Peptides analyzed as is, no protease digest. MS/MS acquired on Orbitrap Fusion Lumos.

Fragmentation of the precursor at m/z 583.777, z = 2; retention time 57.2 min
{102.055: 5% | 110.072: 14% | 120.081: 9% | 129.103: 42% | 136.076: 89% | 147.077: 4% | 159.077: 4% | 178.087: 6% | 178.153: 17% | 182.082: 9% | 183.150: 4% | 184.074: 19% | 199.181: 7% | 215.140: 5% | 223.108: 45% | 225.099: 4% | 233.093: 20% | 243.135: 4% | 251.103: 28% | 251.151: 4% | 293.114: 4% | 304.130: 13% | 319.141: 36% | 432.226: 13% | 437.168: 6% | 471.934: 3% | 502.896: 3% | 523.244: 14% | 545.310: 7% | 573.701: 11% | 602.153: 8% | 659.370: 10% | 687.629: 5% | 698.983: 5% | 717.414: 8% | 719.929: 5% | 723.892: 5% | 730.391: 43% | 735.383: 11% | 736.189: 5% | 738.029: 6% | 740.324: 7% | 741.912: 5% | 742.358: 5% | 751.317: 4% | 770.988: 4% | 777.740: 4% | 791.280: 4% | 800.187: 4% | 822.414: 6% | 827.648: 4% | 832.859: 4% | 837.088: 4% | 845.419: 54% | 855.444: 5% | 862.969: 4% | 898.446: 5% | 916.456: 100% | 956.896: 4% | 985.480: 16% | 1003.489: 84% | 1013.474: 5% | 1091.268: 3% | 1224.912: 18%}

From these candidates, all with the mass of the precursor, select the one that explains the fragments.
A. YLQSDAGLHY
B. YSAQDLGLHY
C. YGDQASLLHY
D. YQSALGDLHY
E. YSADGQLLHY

E, peptide YSADGQLLHY. Looking at matched b and y ions, we get 5 for A, 8 for B, 6 for C, 5 for D and 11 for E.

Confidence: near certain
Fragment assignments: 110.072: Imm-H, 136.076: Imm-Y, 159.077: internal-SA, 182.082: y1, 223.108: a2, 233.093: b2-H2O, 251.103: b2, 251.151: internal-LH, 304.130: b3-H2O, 319.141: y2, 432.226: y3, 437.168: b4, 545.310: y4, 730.391: y6, 845.419: y7, 898.446: y8-H2O, 916.456: y8, 985.480: b9, 1003.489: y9